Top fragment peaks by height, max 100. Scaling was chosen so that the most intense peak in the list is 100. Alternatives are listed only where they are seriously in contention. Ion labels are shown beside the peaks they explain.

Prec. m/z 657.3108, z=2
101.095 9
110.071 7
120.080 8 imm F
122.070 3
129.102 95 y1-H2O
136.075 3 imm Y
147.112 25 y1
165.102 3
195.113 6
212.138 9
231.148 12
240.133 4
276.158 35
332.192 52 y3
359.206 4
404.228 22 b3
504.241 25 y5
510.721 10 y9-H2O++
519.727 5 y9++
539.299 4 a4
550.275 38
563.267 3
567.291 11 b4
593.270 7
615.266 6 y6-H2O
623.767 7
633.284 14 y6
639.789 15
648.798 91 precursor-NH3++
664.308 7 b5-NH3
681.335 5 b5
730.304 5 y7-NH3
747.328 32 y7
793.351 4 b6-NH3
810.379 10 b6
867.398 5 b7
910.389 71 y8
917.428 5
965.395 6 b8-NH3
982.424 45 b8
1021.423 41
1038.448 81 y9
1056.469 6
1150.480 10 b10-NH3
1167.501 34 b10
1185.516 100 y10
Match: KFQYNEGDGQK
How sure: secure, 99%
Alternatives: n/a
Mods: none | Monoisotopic mass: 1312.6048 Da | Error: +1.7 ppm | Explained intensity: 79% | Bond coverage: 9 of 10 | Precursor neutral mass: 1312.607 Da | Stretches of unproven order: G9-Q10

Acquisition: The sample was sourced from Paramecium triaurelia. The sample: strain: 51; material: whole cells; time: about 1.5 h before onset of autogamy; extract: anti-FLAG immunoprecipitation. Peptides were generated by digestion with trypsin. The mass spectrometer used for acquisition was LTQ Orbitrap Elite.